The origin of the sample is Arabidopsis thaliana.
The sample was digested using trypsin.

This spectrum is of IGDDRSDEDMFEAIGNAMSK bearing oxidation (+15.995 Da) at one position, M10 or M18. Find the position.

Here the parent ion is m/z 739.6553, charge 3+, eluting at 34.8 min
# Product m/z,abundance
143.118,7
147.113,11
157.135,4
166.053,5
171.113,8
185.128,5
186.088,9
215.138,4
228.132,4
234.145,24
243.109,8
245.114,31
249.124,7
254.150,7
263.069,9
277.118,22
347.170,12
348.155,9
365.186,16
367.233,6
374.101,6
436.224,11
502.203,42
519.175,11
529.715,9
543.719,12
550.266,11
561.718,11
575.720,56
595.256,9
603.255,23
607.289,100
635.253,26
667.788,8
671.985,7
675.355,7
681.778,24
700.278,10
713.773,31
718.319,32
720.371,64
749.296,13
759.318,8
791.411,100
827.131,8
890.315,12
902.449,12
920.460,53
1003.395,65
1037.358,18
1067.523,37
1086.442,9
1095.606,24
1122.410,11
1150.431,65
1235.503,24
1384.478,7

The site is M10, that is, IGDDRSDEDM[Oxidation]FEAIGNAMSK. Take y6 at 607.289, y8 at 791.411 and b10 at 1150.431: this evidence fits M10 and not M18.

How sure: 0.99
Peak labels:
  147.113 y1
  234.145 y2
  365.186 y3
  436.224 y4
  550.266 y5
  607.289 y6
  720.371 y7
  791.411 y8
  920.460 y9
  1067.523 y10
  171.113 b2
  759.318 b7
  1003.395 b9
  502.203 b9²⁺
  1150.431 b10
  575.720 b10²⁺
  713.773 b12²⁺
  749.296 b13²⁺
  347.170 y3-H2O
  348.155 y3-NH3
  902.449 y9-H2O
  1086.442 b10-CH4SO
  143.118 a2
  718.319 prec-CH4SO³⁺
  157.135 AI-CO internal
  185.128 AI internal
  186.088 NA internal
  243.109 GNA internal
  249.124 FE-CO internal
  263.069 DM[Oxidation] internal
  277.118 FE internal